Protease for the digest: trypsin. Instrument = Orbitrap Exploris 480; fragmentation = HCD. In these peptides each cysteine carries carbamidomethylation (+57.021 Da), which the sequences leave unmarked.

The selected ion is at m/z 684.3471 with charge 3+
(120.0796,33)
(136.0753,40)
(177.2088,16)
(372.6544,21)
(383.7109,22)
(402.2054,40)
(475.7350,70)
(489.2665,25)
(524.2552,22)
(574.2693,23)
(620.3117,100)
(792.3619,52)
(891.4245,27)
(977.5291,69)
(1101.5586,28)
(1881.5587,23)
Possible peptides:
#1 VHMAHINFPLVGDPAYGGR	probable
Formula: C93H139N27O24S
Calculated mass: 2050.0207 Da
Cleavages seen: 6 of 18
Observed mass: 2050.019 Da
Peak identities: immonium F at 120.0796, immonium Y at 136.0753, b7(2+) at 402.2054, b8(2+) at 475.7350, b9(2+) at 524.2552, y6 at 620.3117, y8 at 792.3619, y9 at 891.4245, y11 at 1101.5586